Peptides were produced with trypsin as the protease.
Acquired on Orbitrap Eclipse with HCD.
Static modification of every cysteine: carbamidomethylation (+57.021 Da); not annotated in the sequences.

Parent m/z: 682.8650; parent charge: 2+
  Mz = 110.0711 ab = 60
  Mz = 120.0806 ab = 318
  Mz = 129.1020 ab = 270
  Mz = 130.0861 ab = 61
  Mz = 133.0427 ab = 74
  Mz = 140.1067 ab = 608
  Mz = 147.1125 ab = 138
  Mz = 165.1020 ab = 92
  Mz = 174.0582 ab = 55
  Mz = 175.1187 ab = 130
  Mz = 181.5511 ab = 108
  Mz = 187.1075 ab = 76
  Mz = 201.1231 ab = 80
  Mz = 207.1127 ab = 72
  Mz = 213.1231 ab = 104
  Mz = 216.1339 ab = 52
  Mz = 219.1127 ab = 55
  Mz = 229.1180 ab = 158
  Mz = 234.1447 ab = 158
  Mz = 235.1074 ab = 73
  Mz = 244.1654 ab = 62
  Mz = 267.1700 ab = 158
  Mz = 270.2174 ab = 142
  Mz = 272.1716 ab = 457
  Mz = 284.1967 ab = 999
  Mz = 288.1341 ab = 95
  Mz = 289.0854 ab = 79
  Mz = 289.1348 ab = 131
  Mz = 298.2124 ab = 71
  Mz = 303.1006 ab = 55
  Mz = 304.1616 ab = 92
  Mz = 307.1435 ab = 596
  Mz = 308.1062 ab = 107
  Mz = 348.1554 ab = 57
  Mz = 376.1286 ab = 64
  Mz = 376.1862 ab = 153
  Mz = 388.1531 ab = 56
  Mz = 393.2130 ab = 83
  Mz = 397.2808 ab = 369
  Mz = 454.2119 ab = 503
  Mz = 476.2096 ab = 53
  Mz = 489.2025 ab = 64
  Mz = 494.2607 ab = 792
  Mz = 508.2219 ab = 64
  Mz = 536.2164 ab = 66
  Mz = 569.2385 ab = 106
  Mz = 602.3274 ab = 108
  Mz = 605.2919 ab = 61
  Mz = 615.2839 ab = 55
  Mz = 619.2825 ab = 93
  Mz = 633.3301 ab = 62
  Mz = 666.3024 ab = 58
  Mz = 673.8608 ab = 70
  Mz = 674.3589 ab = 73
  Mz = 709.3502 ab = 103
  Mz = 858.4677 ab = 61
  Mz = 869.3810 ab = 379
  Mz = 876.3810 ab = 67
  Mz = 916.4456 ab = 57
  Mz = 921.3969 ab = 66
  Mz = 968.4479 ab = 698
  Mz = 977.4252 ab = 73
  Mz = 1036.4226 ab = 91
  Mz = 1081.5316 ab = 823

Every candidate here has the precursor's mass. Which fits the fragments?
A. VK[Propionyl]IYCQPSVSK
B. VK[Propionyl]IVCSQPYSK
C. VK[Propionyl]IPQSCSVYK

B
Matched b and y fragment ions: 7 for A, 10 for B and 6 for C.

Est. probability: 90%
Marked peaks: 147.1125 y(1), 234.1447 y(2), 494.2607 y(4), 709.3502 y(6), 869.3810 y(7), 968.4479 y(8), 1081.5316 y(9), 633.3301 y(10)^2+, 284.1967 b(2), 397.2808 b(3), 129.1020 y(1)-H2O, 130.0861 y(1)-NH3, 216.1339 y(2)-H2O, 605.2919 y(5)-NH3, 476.2096 y(8)-NH3^2+, 267.1700 b(2)-NH3, 673.8608 precursor-H2O^2+, 270.2174 int K[Propionyl]I-CO, 298.2124 int K[Propionyl]I, 348.1554 int PYS, 376.1286 int CSQ, 133.0427 imm. C(cam), 674.3589 precursor-H2O^2+ 13C